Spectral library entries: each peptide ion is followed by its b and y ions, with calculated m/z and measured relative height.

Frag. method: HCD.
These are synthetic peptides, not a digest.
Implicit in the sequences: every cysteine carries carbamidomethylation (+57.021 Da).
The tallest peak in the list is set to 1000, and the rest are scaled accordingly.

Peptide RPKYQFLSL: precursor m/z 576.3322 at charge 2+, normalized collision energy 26
132.102 <150> [y1]
219.134 <750> [y2]
254.161 <270> [b2]
332.218 <70> [y3]
382.256 <100> [b3]
410.727 <190> [b6 2+]
467.269 <1000> [b7 2+]
510.785 <620> [b8 2+]
545.319 <70> [b4]
673.378 <310> [b5]
820.446 <290> [b6]
898.503 <80> [y7]
933.531 <810> [b7]
995.556 <60> [y8]
1020.562 <80> [b8]

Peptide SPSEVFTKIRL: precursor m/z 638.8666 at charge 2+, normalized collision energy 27
132.102 <20> [y1]
185.092 <230> [b2]
272.124 <70> [b3]
288.203 <130> [y2]
389.253 <30> [y6 2+]
401.167 <380> [b4]
401.287 <150> [y3]
438.787 <70> [y7 2+]
500.235 <360> [b5]
503.308 <80> [y8 2+]
529.382 <140> [y4]
546.824 <430> [y9 2+]
573.319 <290> [b10 2+]
595.351 <710> [y10 2+]
630.430 <230> [y5]
647.304 <90> [b6]
748.351 <40> [b7]
777.498 <1000> [y6]
876.567 <500> [y7]
989.530 <80> [b9]
1005.609 <210> [y8]
1092.641 <490> [y9]
1189.694 <10> [y10]

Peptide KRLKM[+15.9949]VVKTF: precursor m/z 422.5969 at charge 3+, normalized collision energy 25
166.086 <1000> [y1]
263.695 <200> [b4 2+]
267.134 <500> [y2]
285.203 <50> [b2]
337.213 <400> [b5 2+]
370.704 <250> [y6 2+]
386.747 <400> [b6 2+]
395.229 <150> [y3]
436.281 <350> [b7 2+]
491.294 <100> [y8 2+]
494.297 <500> [y4]
500.328 <950> [b8 2+]
526.382 <550> [b4]
550.852 <750> [b9 2+]
569.344 <250> [y9 2+]
593.366 <450> [y5]
740.401 <100> [y6]
871.555 <150> [b7]

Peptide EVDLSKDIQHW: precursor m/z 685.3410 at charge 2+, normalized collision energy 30
205.097 <220> [y1]
229.118 <310> [b2]
342.156 <1000> [y2]
344.145 <530> [b3]
413.714 <30> [y6 2+]
457.229 <210> [b4]
470.215 <120> [y3]
513.772 <210> [y8 2+]
544.261 <70> [b5]
571.285 <520> [y9 2+]
583.299 <600> [y4]
620.820 <220> [y10 2+]
672.356 <60> [b6]
698.326 <320> [y5]
787.383 <170> [b7]
826.421 <260> [y6]
900.467 <120> [b8]
913.453 <640> [y7]
1026.537 <160> [y8]
1028.526 <300> [b9]
1141.564 <400> [y9]
1165.585 <90> [b10]
1240.632 <20> [y10]

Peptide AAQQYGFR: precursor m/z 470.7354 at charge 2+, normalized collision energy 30
136.074 <170> [Y immonium]
143.081 <350> [b2]
175.119 <270> [y1]
271.140 <130> [b3]
271.640 <20> [y4 2+]
322.187 <180> [y2]
379.209 <670> [y3]
399.199 <50> [b4]
399.698 <50> [y6 2+]
435.217 <10> [y7 2+]
542.272 <870> [y4]
670.331 <1000> [y5]
798.389 <590> [y6]
869.426 <70> [y7]

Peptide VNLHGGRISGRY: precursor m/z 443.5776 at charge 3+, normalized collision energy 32
182.081 <50> [y1]
214.119 <300> [b2]
327.203 <20> [b3]
338.182 <20> [y2]
367.706 <10> [b7 2+]
404.725 <40> [y7 2+]
433.236 <630> [y8 2+]
467.764 <30> [b9 2+]
482.236 <40> [y4]
501.765 <1000> [y9 2+]
558.307 <690> [y10 2+]
595.320 <40> [y5]
615.329 <840> [y11 2+]

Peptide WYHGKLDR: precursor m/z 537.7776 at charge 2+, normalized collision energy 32
175.119 <210> [y1]
290.146 <20> [y2]
350.150 <30> [b2]
363.206 <1000> [y6 2+]
403.230 <50> [y3]
444.738 <210> [y7 2+]
487.209 <150> [b3]
531.325 <70> [y4]
544.230 <10> [b4]
588.346 <520> [y5]
725.405 <470> [y6]
888.469 <90> [y7]
900.436 <50> [b7]